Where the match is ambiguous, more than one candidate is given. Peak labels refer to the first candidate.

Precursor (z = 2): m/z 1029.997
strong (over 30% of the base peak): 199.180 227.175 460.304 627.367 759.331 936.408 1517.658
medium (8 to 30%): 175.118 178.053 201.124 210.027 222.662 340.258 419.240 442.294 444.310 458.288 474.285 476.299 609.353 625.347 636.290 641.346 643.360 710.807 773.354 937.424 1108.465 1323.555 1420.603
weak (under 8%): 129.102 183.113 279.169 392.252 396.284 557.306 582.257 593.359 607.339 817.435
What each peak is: y1 = 175.12; internal-LS-H2O = 183.11; a2 = 199.18; internal-LS = 201.12; b2 = 227.18; b3 = 340.26; y3 = 419.24; y5 = 636.29; y12^2+ = 710.81; y13^2+ = 759.33; y6 = 773.35; y7 = 936.41; y9 = 1108.47; y11 = 1323.56; y12 = 1420.60; y13 = 1517.66
Peptide call: IILSNPPSQGDYHGC[Carbamidomethyl]PFR as its M+1 isotope, 90%
Modifications: carbamidomethylation on C15
Neutral mass: 2057.979 Da (M+1 peak)
Order not fixed by the main ion series: S4-N5, S8-Q9, G10-D11, G14-C15, P16-F17

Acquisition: The sample was taken from Homo sapiens. The sample: material: colon tissue; method: LC-MS/MS, Q Exactive HF. Digested with trypsin. MS2 fragmentation method: HCD.